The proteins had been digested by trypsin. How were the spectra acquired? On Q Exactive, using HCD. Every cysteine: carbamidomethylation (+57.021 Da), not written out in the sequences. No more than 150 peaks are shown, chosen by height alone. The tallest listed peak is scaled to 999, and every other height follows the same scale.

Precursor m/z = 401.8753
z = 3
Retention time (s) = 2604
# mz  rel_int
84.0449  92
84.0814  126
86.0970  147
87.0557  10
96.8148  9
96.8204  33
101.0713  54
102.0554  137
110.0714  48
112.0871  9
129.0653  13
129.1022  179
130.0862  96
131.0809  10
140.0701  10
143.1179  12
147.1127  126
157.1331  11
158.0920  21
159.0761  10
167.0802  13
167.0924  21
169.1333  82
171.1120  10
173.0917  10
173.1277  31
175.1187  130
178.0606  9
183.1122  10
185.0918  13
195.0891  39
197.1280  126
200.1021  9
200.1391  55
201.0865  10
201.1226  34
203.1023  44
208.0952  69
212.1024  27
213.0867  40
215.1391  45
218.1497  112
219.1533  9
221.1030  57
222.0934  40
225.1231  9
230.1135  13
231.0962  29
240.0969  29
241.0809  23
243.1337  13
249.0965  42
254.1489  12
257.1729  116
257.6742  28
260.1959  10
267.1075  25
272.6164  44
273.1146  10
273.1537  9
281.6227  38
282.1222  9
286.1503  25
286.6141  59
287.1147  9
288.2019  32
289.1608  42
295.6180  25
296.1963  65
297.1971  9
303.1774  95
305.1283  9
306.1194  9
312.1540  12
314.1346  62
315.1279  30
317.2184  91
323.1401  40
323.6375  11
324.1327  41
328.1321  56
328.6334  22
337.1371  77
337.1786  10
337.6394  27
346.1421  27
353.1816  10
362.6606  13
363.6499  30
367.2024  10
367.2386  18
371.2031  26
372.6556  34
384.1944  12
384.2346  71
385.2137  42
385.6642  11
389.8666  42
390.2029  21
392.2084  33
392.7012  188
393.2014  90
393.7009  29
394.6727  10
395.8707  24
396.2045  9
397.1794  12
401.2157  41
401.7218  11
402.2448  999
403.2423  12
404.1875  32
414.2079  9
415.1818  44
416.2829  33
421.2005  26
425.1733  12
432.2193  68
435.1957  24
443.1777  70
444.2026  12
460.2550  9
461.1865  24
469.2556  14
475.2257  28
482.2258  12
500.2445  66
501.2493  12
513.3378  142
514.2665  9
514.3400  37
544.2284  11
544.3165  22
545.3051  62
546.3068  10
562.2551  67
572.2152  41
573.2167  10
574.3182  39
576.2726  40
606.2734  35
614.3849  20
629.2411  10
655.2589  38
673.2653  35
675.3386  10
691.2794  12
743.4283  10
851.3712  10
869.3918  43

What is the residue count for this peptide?
It contains 11 residues.

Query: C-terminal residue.
K, that is, lysine.

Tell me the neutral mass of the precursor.
Take the m/z, subtract 1.00728, multiply what remains by 3, and you get 1202.604 Da.

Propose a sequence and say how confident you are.
EHGHETPVVAK (confident, 99%)

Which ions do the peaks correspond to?
  84.0449 Imm-E-18
  84.0814 Imm-K-17
  102.0554 a1
  110.0714 Imm-H
  129.1022 y1-18
  130.0862 y1-17
  147.1127 y1
  200.1391 y2-18
  201.1226 y2-17
  218.1497 y2
  219.1533 y2+i
  222.0934 b4-18^2
  231.0962 b4^2
  249.0965 b2-18
  257.1729 y5^2
  257.6742 y5^2+i
  267.1075 b2
  286.6141 b5-18^2
  287.1147 b5-18^2+i
  295.6180 b5^2
  296.1963 int PVV
  297.1971 int PVV+i
  306.1194 b3-18
  317.2184 y3
  324.1327 b3
  337.1371 b6-18^2
  337.6394 b6-18^2+i
  346.1421 b6^2
  385.6642 b7-18^2
  394.6727 b7^2
  395.8707 prec-18^3
  396.2045 prec-18^3+i
  416.2829 y4
  425.1733 int GHET
  435.1957 b8-18^2
  443.1777 b4-18
  444.2026 b8^2
  460.2550 y9-18^2
  461.1865 b4
  469.2556 y9^2
  513.3378 y5
  514.3400 y5+i
  572.2152 b5-18
  573.2167 b5-18+i
  614.3849 y6
  673.2653 b6-18
  691.2794 b6
  743.4283 y7
  869.3918 b8-18

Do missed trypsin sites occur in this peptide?
None.

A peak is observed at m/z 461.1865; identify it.
m/z 461.1865 is b4: the first 4 residues (EHGH), charge 1+.

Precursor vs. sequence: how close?
Taking 401.8754 as the calculated m/z, the error equals -0.3 ppm.